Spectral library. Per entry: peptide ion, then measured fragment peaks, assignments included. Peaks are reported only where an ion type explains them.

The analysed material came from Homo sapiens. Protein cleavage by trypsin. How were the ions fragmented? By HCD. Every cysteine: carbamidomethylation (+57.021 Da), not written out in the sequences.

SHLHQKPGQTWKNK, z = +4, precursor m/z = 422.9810
110.072|35 immonium H
129.103|100 y1-H2O
130.087|19 y1-NH3
147.113|12 y1
155.082|13 int PG
159.093|28 immonium W
197.104|5 a2
207.088|5 b2-H2O
223.156|21 int HL-CO
225.099|93 b2
238.125|3 b4 2+
243.146|11 y2-H2O
244.130|5 y2-NH3
251.151|43 int HL
261.157|33 y2
266.126|15 int HQ
283.141|15 int PGQ
288.134|4 int TW
302.153|6 b5 2+
315.183|4 int WK
320.173|13 y8 3+
338.183|37 b3
338.689|3 y5 2+
357.192|3 b6-H2O 2+
357.689|6 b6-NH3 2+
371.244|5 y3-H2O
372.224|5 y3-NH3
379.209|11 int LHQ
388.209|6 int HLH
389.252|13 y3
394.212|15 y6-NH3 2+
401.220|4 y13 4+
418.480|4 precursor-H2O 4+
431.235|6 y7 2+
447.245|11 a4
451.245|5 y11 3+
470.756|11 y8-H2O 2+
471.250|13 y8-NH3 2+
475.243|18 b4
479.761|37 y8 2+
516.270|3 int HLHQ
575.330|12 y4
599.326|5 y10-NH3 2+
603.304|12 b5
659.354|4 y5-NH3
676.376|11 y5
861.462|15 y7
958.518|5 y8
ID confidence: confident